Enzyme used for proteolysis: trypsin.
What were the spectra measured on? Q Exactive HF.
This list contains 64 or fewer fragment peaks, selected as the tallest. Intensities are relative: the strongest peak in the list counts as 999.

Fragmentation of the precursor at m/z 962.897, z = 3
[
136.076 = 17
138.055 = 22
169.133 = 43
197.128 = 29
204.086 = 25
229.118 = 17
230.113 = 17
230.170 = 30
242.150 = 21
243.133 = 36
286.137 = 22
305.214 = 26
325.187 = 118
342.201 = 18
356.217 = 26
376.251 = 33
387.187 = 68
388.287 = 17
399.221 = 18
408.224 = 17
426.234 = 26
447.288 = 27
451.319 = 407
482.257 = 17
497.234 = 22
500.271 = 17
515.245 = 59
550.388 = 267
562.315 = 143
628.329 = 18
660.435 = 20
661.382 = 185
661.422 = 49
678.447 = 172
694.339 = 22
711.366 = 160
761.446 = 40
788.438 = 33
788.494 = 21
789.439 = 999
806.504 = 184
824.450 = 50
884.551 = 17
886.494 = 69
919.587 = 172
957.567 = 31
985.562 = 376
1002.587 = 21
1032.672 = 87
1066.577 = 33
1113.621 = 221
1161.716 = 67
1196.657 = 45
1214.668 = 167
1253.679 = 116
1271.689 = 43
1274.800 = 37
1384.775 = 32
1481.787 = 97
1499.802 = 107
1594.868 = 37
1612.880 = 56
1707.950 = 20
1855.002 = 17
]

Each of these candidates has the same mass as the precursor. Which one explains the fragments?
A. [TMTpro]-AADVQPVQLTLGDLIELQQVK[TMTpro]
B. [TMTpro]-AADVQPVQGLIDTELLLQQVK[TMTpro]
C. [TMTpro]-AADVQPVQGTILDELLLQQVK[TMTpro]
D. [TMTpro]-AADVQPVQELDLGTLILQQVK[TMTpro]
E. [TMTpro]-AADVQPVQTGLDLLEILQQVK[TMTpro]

E
Ion types: b and y; matched: 16 for A, 17 for B, 19 for C, 15 for D and 22 for E.

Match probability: 0.99
Fragment matches: 451.319 = y1+, 550.388 = y2+, 678.447 = y3+, 806.504 = y4+, 919.587 = y5+, 1032.672 = y6+, 1161.716 = y7+, 1274.800 = y8+, 376.251 = b1+, 447.288 = b2+, 562.315 = b3+, 661.382 = b4+, 789.439 = b5+, 886.494 = b6+, 985.562 = b7+, 1113.621 = b8+, 1214.668 = b9+, 1271.689 = b10+, 1384.775 = b11+, 1499.802 = b12+, 1612.880 = b13+, 1855.002 = b15+, 660.435 = y3-H2O+, 661.422 = y3-NH3+, 788.494 = y4-H2O+, 1196.657 = b9-H2O+, 1253.679 = b10-H2O+, 1481.787 = b12-H2O+, 1594.868 = b13-H2O+, 1707.950 = b14-H2O+, 761.446 = a5+, 957.567 = a7+, 169.133 = internal-PV-CO, 197.128 = internal-PV, 229.118 = internal-LD, 230.113 = internal-QT, 242.150 = internal-LQ, 243.133 = internal-LE, 286.137 = internal-ADV, 325.187 = internal-VQP, 342.201 = internal-LDL, 356.217 = internal-LLE, 387.187 = internal-TGLD, 399.221 = internal-GLDL, 426.234 = internal-PVQT, 305.214 = intact tag